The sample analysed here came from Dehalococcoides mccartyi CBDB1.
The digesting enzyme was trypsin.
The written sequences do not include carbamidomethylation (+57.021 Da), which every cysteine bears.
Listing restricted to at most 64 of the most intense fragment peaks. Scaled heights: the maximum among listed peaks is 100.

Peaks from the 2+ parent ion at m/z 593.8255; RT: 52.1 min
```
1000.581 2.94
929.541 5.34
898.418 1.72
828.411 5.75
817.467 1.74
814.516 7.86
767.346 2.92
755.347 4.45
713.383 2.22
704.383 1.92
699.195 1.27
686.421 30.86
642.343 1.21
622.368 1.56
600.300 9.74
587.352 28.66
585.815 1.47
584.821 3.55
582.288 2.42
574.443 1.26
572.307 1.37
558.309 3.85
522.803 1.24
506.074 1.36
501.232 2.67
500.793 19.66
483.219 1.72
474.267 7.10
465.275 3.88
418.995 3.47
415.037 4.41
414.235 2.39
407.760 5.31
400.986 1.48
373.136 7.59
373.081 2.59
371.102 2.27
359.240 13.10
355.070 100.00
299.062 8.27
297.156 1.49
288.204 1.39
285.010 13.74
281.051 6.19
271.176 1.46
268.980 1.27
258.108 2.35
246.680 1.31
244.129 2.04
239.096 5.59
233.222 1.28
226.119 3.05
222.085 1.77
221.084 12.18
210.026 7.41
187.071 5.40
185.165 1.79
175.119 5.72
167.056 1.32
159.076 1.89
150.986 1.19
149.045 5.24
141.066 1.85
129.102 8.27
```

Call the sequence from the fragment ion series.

In neutral form, the 2+ precursor at m/z 593.8255 has a mass of 1185.636 Da.

The y series goes from the C-terminus, and its starting value is water plus a proton (19.018):
y1 175.119: +156.101 = R
y2 288.204: +113.085 = L/I
y3 359.240: +71.036 = A
y4 474.267: +115.027 = D
y5 587.352: +113.085 = L/I
y6 686.421: +99.069 = V
y7 814.516: +128.095 = K
y8 929.541: +115.025 = D
y9 1000.581: +71.040 = A
The gap from the last y ion to the whole peptide (MH+) is 186.06, which corresponds to perhaps W, or A + D, or E + G (order unknown)

We read the b series from the N-terminus, starting from a proton (1.007):
b 187.071: +186.064 = perhaps W, or A + D, or E + G (order unknown)
b 258.108: +71.037 = A
b 373.136: +115.028 = D
b 501.232: +128.096 = K
b 600.300: +99.068 = V
b 713.383: +113.083 = L/I
b 828.411: +115.028 = D
Step from the last b ion to MH+ less water: 340.22 = unidentified residues

So far the sequence reads {186.064}ADKVLDALR, with masses in place of the unread parts. L is written for L/I.

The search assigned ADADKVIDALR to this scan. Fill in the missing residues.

AD accounts for the 186.064 gap (calc. 186.064).
The peptide's calculated mass is 1185.635 Da.

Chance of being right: 99%
What each peak is: a2 at 159.08, y1 at 175.12, b2 at 187.07, int. DK at 244.13, b3 at 258.11, y2-NH3 at 271.18, y2 at 288.20, y3 at 359.24, b4 at 373.14, y7^2 at 407.76, int. ADKV at 414.24, y8^2 at 465.28, y4 at 474.27, b5-H2O at 483.22, y9^2 at 500.79, b5 at 501.23, y10^2 at 558.31, a6 at 572.31, b6-H2O at 582.29, precursor-H2O^2 at 584.82, y5 at 587.35, b6 at 600.30, y6 at 686.42, b7 at 713.38, y7 at 814.52, b8 at 828.41, y8 at 929.54, y9 at 1000.58